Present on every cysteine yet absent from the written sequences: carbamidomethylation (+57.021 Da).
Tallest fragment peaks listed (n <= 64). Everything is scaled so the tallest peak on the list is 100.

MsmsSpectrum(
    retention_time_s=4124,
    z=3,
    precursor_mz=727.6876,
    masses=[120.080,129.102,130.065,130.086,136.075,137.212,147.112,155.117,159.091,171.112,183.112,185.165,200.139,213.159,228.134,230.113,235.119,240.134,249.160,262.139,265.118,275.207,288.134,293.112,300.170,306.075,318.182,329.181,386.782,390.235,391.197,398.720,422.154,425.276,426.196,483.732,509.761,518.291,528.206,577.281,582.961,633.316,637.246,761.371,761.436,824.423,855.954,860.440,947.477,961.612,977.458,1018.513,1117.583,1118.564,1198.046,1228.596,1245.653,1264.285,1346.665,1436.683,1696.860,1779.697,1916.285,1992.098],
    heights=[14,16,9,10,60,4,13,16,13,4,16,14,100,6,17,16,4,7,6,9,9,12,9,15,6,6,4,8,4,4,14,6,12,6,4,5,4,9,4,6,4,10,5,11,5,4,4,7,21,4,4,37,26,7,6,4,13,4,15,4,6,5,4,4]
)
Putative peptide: NLYEEWTQVASVQDQDKK
Certainty: very high
Chemical formula: C95H145N25O34
Error: +1.1 ppm
Share of listed intensity explained: 66%
Protein: Rho GTPase-activating protein 17 (ARHGAP17, Q68EM7)
Protein positions: 339-356
Observed mass: 2180.041 Da
Stretches of unproven order: N1-L2, E4-T7
Peak labels: 200.139 -> a2, 136.075 -> immonium Y, 1018.513 -> y9, 1117.583 -> y10, 947.477 -> y8, 228.134 -> b2, 230.113 -> int(TQ), 129.102 -> y1-H2O, 293.112 -> int(YE), 391.197 -> b3, 1245.653 -> y11, 159.091 -> immonium W, 147.112 -> y1, 422.154 -> int(YEE), 275.207 -> y2, 761.371 -> y6, 130.086 -> y1-NH3, 633.316 -> y5, 518.291 -> y4, 288.134 -> int(WT), 265.118 -> int(YE-CO), 329.181 -> int(TQV), 860.440 -> y7, 171.112 -> int(VA), 509.761 -> y9++, 977.458 -> y16++, 390.235 -> y3

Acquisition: Taxon: Homo sapiens. Fragmentation technique: HCD.